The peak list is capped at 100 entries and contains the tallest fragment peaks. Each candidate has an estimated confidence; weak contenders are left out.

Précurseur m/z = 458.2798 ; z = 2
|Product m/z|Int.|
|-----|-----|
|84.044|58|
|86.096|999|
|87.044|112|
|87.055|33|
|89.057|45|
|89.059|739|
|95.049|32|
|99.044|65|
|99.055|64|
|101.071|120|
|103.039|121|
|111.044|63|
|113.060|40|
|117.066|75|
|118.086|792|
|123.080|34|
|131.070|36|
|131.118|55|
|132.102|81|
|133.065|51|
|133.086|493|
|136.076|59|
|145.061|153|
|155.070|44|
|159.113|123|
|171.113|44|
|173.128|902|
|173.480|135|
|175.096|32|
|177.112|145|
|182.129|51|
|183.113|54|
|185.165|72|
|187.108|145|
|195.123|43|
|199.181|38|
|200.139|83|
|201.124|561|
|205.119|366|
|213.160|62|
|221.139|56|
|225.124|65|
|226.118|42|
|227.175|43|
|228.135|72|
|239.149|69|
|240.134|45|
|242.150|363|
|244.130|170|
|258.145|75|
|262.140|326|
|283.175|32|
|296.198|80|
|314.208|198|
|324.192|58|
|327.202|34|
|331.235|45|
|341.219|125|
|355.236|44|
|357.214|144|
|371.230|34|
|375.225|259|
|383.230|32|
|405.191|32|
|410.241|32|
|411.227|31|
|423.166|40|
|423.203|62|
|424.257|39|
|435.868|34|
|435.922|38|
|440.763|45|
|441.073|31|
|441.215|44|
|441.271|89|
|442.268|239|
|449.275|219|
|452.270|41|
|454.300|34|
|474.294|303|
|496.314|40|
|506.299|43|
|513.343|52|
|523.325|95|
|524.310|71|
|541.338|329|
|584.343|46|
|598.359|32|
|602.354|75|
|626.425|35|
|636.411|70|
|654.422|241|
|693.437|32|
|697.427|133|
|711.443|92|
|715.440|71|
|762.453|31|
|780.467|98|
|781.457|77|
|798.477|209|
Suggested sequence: SLLQVLGSV
Chance of being right: 99%
Modifications: none | Chemical formula: C41H74N10O13 | Monoisotopic mass: 914.5437 Da | Error: +1.5 ppm | Explained intensity: 70% | Bonds covered: 7 of 8 | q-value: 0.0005 | Taxon: Homo sapiens | Order taken from the database: S1-L2
Peak labels: 84.044 immonium Q-NH3, 86.096 immonium L/I, 101.071 immonium Q, 117.066 internal-GS-CO, 118.086 y1, 145.061 internal-GS, 171.113 internal-LG, 173.128 a2, 183.113 b2-H2O, 185.165 internal-VL-CO, 187.108 y2-H2O, 199.181 internal-LL-CO, 200.139 internal-QV-CO, 201.124 b2, 205.119 y2, 213.160 internal-VL, 227.175 internal-LL, 228.135 internal-QV, 240.134 internal-LGS-H2O, 242.150 internal-LQ, 244.130 y3-H2O, 258.145 internal-LGS, 262.140 y3, 296.198 b3-H2O, 314.208 b3, 341.219 internal-LQV, 355.236 internal-LLQ, 357.214 y4-H2O, 375.225 y4, 424.257 b4-H2O, 442.268 b4, 449.275 prec-H2O²⁺, 454.300 internal-LLQV, 474.294 y5, 513.343 a5, 523.325 b5-H2O, 524.310 b5-NH3, 541.338 b5, 584.343 y6-H2O, 602.354 y6, 626.425 a6, 636.411 b6-H2O, 654.422 b6, 693.437 b7-H2O, 697.427 y7-H2O, 711.443 b7, 715.440 y7, 780.467 b8-H2O, 781.457 b8-NH3, 798.477 b8

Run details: The sample originates from Homo sapiens. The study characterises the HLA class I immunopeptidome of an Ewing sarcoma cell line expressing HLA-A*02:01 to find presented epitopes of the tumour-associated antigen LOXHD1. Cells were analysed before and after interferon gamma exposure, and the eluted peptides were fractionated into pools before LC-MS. Sample details: run type: fraction series; strain: SK-N-MC expressing HLA-A*02:01; material: cells; health: Ewing sarcoma; treatment: interferon gamma; dose: 100 IU/mL; time: 24 h; extract: HLA class I peptides (bb7.2 immunoprecipitation); fraction: 1. Note that the peptides were measured with no protease digestion. Recorded with HCD fragmentation (instrument: Orbitrap Fusion).